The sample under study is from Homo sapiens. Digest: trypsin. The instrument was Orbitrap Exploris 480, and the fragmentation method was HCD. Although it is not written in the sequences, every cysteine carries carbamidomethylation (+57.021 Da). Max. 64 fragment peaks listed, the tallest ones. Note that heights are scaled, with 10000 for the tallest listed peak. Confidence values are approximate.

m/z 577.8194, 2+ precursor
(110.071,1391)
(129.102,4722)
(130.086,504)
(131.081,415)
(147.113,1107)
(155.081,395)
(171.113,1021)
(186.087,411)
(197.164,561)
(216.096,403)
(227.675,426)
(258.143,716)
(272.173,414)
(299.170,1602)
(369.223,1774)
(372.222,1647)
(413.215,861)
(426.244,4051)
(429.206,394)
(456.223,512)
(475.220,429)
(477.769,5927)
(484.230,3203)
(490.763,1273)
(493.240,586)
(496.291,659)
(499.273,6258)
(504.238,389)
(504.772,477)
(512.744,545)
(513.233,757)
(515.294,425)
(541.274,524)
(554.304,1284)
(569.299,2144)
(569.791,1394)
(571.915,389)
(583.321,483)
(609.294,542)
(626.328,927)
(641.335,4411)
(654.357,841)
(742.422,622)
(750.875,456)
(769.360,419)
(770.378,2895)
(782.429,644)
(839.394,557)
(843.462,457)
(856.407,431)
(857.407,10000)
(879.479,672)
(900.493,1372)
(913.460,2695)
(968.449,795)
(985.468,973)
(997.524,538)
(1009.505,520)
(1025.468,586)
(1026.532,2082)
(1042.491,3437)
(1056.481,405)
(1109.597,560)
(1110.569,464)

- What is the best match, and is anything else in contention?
  1) KLMQLQHEK, 99%

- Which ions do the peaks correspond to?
  y1	147.113
y3	413.215
y4	541.274
y5	654.357
y6	782.429
y7	913.460
y8	1026.532
b6	742.422
b7	879.479
b8^2	504.772
y1-H2O	129.102
y1-NH3	130.086
y2-H2O	258.143
y8-NH3	1009.505
b5-NH3^2	299.170
parent-NH3^2	569.299
Imm-H	110.071

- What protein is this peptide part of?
  Coiled-coil domain-containing protein 6 (CCDC6, Q16204), residues 148 to 156.